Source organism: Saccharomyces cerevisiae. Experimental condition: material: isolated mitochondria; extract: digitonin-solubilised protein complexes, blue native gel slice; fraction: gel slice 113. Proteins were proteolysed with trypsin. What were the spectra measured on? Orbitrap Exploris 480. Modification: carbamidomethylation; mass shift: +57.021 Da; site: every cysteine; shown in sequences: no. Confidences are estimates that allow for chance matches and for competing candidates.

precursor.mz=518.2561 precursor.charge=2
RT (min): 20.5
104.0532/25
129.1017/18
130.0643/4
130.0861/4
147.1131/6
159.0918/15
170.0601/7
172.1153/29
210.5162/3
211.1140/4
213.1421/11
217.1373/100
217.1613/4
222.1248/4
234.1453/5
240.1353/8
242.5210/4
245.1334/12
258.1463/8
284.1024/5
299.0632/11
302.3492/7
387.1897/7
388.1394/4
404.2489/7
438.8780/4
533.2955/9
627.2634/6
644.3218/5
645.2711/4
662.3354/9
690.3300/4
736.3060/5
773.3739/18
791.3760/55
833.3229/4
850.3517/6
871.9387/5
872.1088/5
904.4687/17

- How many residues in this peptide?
  It contains 8 residues.

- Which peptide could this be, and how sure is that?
  MIEEEKEK
ID confidence: 99%
Runners-up: nothing close

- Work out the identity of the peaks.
  Imm-M: 104.0532
y1-H2O: 129.1017
y1-NH3: 130.0861
y1: 147.1131
a2: 217.1373
b2: 245.1334
y2-H2O: 258.1463
y6-H2O(2+): 387.1897
y3: 404.2489
y4: 533.2955
y5-H2O: 644.3218
y5: 662.3354
y6-H2O: 773.3739
y6: 791.3760
y7: 904.4687

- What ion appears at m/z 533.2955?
  Ion y4 is the peak at m/z 533.2955: the last 4 residues (EKEK), charge 1+.

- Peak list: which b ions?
  b2.

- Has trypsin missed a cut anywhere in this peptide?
  n = 1; after K6.